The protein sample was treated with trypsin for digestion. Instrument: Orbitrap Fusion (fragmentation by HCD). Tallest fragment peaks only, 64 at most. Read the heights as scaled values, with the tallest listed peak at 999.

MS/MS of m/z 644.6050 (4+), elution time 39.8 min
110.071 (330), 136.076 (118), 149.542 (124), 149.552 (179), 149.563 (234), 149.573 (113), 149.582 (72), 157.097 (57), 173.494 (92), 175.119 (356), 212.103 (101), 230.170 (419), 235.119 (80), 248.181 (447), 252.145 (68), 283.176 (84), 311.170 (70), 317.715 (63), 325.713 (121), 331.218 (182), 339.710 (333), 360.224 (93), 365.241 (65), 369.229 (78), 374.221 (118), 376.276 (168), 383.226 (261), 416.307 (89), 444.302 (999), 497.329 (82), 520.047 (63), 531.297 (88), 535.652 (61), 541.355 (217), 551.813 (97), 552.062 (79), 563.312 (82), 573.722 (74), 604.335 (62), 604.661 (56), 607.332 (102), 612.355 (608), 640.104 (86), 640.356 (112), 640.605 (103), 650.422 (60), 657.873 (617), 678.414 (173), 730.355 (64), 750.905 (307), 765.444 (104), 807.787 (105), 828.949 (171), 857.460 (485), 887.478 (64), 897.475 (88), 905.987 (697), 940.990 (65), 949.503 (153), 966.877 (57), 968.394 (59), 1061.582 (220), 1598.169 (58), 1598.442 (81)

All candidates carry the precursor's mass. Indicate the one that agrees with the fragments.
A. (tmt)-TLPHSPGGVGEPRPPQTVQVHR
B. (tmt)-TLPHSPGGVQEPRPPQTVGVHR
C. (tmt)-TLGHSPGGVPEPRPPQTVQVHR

(tmt)-TLPHSPGGVGEPRPPQTVQVHR, choice A. In terms of matched b and y ions, the counts are 16 for A, 14 for B and 6 for C.

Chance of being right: 99%
Fragment ions:
immonium H 110.07
GV internal 157.10
y1 175.12
PGG internal 212.10
tag ion 230.17
PH internal 235.12
PGGV internal 311.17
b1 331.22
b4^2 339.71
b5-H2O^2 374.22
b5^2 383.23
a2 416.31
b2 444.30
y9^2 531.30
b3 541.36
parent-H2O^4 640.10
parent-NH3^4 640.36
parent-NH3^4 iso1 640.61
a4 650.42
y11^2 657.87
b4 678.41
y13^2 750.91
b5 765.44
y15^2 828.95
y16^2 857.46
y17-NH3^2 897.48
y17^2 905.99
y18-NH3^2 940.99
y18^2 949.50
y9 1061.58